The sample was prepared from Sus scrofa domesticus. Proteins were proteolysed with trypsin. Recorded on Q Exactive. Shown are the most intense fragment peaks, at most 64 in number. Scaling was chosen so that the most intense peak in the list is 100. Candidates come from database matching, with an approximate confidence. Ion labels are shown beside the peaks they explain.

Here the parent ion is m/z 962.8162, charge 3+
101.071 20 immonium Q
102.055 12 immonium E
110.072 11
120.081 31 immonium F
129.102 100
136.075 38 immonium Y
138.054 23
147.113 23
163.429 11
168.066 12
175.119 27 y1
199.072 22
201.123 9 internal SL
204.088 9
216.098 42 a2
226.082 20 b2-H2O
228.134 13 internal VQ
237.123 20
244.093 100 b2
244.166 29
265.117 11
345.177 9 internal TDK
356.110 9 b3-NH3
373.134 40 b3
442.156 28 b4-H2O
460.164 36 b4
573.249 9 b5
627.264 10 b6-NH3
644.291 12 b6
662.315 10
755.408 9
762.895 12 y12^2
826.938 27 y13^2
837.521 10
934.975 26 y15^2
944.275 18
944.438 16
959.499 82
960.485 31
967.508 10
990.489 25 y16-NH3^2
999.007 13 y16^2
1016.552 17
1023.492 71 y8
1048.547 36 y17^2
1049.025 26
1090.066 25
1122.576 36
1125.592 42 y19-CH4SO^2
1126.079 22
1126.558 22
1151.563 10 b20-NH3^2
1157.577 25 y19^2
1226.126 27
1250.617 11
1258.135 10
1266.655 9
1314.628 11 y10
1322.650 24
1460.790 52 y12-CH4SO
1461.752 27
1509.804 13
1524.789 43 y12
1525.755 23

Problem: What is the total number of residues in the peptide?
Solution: Residues: 24.

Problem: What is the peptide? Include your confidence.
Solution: NEESLAFVQTDKPIYKPEQTVM[Oxidation]FR (prob. 0.99)

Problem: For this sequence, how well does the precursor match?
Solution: Calculation gives m/z 962.8163, hence an error of -0.1 ppm.

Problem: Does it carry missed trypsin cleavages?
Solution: Zero.